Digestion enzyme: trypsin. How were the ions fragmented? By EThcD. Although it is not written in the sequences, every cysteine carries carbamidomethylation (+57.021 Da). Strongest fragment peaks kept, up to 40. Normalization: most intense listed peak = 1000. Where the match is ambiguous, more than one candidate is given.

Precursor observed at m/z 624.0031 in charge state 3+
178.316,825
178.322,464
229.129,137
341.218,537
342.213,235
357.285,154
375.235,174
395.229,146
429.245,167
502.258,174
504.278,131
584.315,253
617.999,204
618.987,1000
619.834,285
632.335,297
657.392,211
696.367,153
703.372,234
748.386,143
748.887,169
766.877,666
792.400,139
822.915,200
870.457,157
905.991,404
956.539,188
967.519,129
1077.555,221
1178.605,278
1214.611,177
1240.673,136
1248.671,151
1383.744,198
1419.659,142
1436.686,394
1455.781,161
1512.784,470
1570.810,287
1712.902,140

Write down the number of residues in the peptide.
A total of 17 residues.

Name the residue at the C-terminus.
Arginine (R)

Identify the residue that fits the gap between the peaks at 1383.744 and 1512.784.
The peaks are 129.040 apart, matching glutamate (E) with residue mass 129.043.

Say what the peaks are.
375.235 -> y3 +SLR; 504.278 -> y4 +E; 632.335 -> y5 +Q; 703.372 -> y6 +A; 1214.611 -> z11; 357.285 -> c3 +ILI; 657.392 -> c6 +DGQ; 956.539 -> c9 +DIA; 1383.744 -> c13; 1512.784 -> c14 +E; 1712.902 -> c16 +SL; 617.999 -> parent-H2O³⁺

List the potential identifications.
ILIDGQDIAEVAQESLR, 99%

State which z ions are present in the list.
z11.

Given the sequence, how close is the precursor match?
Against the calculated m/z of 624.0021, the error is +1.7 ppm.

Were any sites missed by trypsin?
The peptide contains none.